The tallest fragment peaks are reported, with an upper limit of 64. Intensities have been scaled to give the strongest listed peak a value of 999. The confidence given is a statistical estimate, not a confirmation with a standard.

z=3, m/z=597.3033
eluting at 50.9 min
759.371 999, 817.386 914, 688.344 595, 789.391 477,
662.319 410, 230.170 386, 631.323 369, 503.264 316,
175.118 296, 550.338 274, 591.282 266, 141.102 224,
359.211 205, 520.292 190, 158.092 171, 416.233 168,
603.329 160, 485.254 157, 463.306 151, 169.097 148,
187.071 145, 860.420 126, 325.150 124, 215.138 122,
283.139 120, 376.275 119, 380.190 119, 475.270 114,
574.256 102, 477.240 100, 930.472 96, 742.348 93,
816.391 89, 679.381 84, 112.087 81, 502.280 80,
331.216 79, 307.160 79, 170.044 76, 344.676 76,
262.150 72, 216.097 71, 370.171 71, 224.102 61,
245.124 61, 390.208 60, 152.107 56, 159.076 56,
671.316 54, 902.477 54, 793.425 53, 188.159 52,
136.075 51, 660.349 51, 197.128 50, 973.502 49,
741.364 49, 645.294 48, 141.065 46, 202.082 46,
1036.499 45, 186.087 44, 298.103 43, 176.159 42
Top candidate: (tmt)-EGSQGELTPANSQSR
Estimated probability: 0.99
Precursor error: +4.2 ppm
Bond coverage: 14 of 14
Protein's organism: Homo sapiens
Precursor neutral mass: 1788.888 Da
Peaks accounted for:
y7	759.371
b6	817.386
b5	688.344
a6	789.391
y6	662.319
tag ion	230.170
b4	631.323
b3	503.264
y1	175.118
y5	591.282
PA-28 internal	141.102
b1	359.211
y1-17	158.092
b2	416.233
a4	603.329
b3-18	485.254
PA internal	169.097
GE internal	187.071
y8	860.420
LT internal	215.138
PAN internal	283.139
y7^2	380.190
a3	475.270
y5-17	574.256
y4	477.240
b7	930.472
y7-17	742.348
imm(R-17)	112.087
a1	331.216
y2	262.150
SQ internal	216.097
PANS internal	370.171
y2-17	245.124
y3	390.208
GE-28 internal	159.076
b5-17	671.316
a7	902.477
a5	660.349
LT-18 internal	197.128
y9	973.502
y7-18	741.364
y6-17	645.294
NS internal	202.082
QG internal	186.087

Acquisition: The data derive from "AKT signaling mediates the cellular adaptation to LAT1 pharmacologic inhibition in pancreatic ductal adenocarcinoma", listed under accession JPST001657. Sample organism: Homo sapiens. Conditions of this sample: strain: MIA PaCa-2; material: cells. Cleavage enzyme: trypsin. The instrument in this experiment was Q Exactive.